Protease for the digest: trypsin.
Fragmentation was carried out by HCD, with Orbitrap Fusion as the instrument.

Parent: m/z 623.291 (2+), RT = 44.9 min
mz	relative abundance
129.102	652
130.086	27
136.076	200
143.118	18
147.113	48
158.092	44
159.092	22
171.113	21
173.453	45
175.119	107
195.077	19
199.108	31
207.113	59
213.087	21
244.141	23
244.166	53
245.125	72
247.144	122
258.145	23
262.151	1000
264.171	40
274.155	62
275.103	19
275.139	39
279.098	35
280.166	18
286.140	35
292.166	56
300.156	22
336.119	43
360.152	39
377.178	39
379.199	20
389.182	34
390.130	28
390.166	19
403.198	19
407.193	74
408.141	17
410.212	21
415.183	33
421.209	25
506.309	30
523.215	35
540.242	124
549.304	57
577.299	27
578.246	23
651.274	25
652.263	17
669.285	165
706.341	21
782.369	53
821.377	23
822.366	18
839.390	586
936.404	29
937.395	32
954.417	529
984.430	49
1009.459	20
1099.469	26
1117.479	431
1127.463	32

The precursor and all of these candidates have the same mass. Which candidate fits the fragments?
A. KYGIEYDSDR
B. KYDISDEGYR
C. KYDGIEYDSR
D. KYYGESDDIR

KYDGIEYDSR, listed as C.

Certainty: firm, 99%
Annotated peaks: 175.12 y1; 262.15 y2; 377.18 y3; 540.24 y4; 669.29 y5; 782.37 y6; 839.39 y7; 954.42 y8; 1117.48 y9; 292.17 b2; 407.19 b3; 577.30 b5; 706.34 b6; 984.43 b8; 158.09 y1-NH3; 244.14 y2-H2O; 245.13 y2-NH3; 360.15 y3-NH3; 523.22 y4-NH3; 651.27 y5-H2O; 652.26 y5-NH3; 821.38 y7-H2O; 822.37 y7-NH3; 936.40 y8-H2O; 937.40 y8-NH3; 1099.47 y9-H2O; 274.16 b2-H2O; 275.14 b2-NH3; 389.18 b3-H2O; 390.17 b3-NH3; 264.17 a2; 379.20 a3; 549.30 a5; 143.12 int. GI-CO; 171.11 int. GI; 279.10 int. YD; 286.14 int. DGI; 300.16 int. GIE; 336.12 int. YDG; 390.13 int. EYD-H2O; 408.14 int. EYD; 415.18 int. DGIE; 136.08 imm(Y)